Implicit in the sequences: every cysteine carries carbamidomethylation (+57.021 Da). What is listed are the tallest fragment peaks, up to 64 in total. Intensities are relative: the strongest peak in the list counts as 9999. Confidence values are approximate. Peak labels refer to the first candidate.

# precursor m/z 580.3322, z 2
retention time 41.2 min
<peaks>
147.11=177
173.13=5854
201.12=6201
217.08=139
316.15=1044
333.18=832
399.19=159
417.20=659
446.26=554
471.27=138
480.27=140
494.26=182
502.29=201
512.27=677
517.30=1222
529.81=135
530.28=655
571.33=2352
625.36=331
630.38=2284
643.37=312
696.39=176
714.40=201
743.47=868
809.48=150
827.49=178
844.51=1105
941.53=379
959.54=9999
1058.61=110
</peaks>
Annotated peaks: y1 +K = 147.11, y3 +GE = 333.18, y4 +L = 446.26, y5 +A = 517.30, y6 +L = 630.38, y7 +L = 743.47, y8 +T = 844.51, y9 +D = 959.54, y9(2+) = 480.27, y10 +V = 1058.61, y10(2+) = 529.81, b2 +TV = 201.12, b3 +D = 316.15, b4 +T = 417.20, b5 +L = 530.28, b6 +L = 643.37, b7 +A = 714.40, b8 +L = 827.49, y9-H2O = 941.53, y9-H2O(2+) = 471.27, b4-H2O = 399.19, b5-H2O = 512.27, b6-H2O = 625.36, b7-H2O = 696.39, b8-H2O = 809.48, a2 = 173.13, a5 = 502.29, prec-H2O(2+) = 571.33, int DT = 217.08
Peptide call: TVDTLLALGEK
Assignment confidence: 99%
Mods: none | Molecular formula: C51H90N12O18 | Mass error: +0.2 ppm

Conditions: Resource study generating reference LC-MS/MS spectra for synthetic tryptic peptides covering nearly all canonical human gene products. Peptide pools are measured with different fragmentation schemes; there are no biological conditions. Conditions of this sample: run type: standard. Ion dissociation was performed by HCD. Sample: chemically synthesised peptides.